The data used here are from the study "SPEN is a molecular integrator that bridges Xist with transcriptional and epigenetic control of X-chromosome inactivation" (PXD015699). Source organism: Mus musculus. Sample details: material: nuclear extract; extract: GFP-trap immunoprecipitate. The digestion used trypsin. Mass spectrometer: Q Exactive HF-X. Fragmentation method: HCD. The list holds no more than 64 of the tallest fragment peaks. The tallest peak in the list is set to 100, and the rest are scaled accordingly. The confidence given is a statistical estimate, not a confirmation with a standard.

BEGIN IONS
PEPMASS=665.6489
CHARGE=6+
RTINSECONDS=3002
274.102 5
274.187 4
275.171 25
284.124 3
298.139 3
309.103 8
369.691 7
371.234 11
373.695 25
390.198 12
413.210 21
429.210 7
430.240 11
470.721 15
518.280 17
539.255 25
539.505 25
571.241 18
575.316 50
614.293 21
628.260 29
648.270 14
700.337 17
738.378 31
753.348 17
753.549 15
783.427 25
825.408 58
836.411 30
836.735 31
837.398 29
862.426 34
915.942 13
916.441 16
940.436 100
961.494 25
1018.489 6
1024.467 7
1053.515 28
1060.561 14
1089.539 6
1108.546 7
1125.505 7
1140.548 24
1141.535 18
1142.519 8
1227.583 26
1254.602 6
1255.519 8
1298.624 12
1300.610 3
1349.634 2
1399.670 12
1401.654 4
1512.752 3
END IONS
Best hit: NIDSSEGVEKDGHNPTGNGLHNGFLTASSLDSYGKDGAK
P(correct): 0.90
Modifications: none
Monoisotopic mass: 3987.8471 Da
Precursor mass error: +0.7 ppm
Share of listed intensity explained: 56%
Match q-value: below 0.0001
Fragment assignments: 274.102 (internal SEG), 275.171 (y3), 369.691 (y7++), 390.198 (y4), 413.210 (y8++), 470.721 (y9++), 575.316 (y6), 614.293 (y12++), 628.260 (b6-H2O), 700.337 (y14++), 738.378 (y7), 825.408 (y8), 836.411 (y25+++), 915.942 (y18++), 916.441 (y18++ isotope), 940.436 (y9), 1053.515 (y10), 1140.548 (y11), 1227.583 (y12), 1298.624 (y13), 1399.670 (y14), 1512.752 (y15)